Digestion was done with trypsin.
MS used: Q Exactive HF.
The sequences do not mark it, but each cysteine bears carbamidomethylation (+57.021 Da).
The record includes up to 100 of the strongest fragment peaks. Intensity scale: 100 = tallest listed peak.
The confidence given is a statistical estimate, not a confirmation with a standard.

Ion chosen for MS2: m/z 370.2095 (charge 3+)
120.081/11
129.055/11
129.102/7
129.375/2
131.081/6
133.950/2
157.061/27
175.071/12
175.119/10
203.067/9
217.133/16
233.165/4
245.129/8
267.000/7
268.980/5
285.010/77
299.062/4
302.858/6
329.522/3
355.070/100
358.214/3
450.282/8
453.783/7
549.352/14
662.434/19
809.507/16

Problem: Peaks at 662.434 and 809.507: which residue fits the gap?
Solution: Observed difference: 147.073. Matching residue: phenylalanine (F). Residue mass: 147.068.

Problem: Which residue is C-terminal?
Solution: That is arginine (R).

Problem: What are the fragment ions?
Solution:
* 175.119 = y1
* 450.282 = y3
* 549.352 = y4
* 662.434 = y5
* 809.507 = y6
* 453.783 = y7++
* 302.858 = y7+++
* 203.067 = b2
* 217.133 = y3-NH3++
* 175.071 = a2
* 358.214 = int PFL
* 120.081 = imm. F

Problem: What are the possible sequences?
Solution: SDPFLVFKR
Match probability: 0.99